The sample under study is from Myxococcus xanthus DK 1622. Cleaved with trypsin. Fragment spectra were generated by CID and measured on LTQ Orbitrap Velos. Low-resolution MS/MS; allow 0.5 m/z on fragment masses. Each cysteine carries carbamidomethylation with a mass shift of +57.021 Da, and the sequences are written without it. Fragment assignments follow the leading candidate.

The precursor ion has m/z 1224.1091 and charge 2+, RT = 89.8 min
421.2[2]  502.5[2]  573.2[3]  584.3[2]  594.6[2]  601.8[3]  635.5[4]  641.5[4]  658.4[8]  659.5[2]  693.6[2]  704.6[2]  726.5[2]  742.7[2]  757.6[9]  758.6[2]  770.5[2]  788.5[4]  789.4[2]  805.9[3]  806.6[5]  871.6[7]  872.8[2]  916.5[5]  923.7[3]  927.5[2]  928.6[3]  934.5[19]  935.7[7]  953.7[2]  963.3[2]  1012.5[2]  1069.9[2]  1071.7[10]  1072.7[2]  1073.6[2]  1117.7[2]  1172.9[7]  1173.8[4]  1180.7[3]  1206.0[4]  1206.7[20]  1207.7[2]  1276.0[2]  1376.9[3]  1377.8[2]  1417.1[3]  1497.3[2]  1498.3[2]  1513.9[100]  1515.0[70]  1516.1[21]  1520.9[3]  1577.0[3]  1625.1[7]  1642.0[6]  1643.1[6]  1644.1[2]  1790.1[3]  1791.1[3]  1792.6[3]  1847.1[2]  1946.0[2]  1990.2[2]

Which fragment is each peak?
[(502.5, "y5"), (658.4, "y7 +GV"), (757.6, "y8 +V"), (871.6, "y9 +N"), (1071.7, "y11 +TV"), (1172.9, "y12 +T"), (1417.1, "y14 +PF"), (1513.9, "y15 +P"), (1642.0, "y16 +Q"), (923.7, "y18(2+) +GF"), (806.6, "b7"), (934.5, "b8 +Q"), (1376.9, "b12"), (1577.0, "b14 +TV"), (1790.1, "b16 +NV"), (1847.1, "b17 +G"), (1946.0, "b18 +V"), (1625.1, "y16-NH3"), (788.5, "b7-H2O"), (916.5, "b8-H2O"), (758.6, "y8 13C"), (789.4, "b7-H2O 13C"), (872.8, "y9 13C"), (1072.7, "y11 13C"), (1173.8, "y12 13C"), (1377.8, "b12 13C"), (1515.0, "y15 13C"), (1643.1, "y16 13C"), (1791.1, "b16 13C")]

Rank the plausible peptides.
{"EDLDEGFQPPFTTVNVGVIQGGK": "99%"}

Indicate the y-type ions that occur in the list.
y5, y7, y8, y9, y11, y12, y14, y15, y16 and y18.

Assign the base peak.
m/z 1513.9 is labelled y15, which refers to the last 15 residues (PPFTTVNVGVIQGGK), charge 1+.

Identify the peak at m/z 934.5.
At m/z 934.5 the ion is b8, which denotes the first 8 residues (EDLDEGFQ), charge 1+.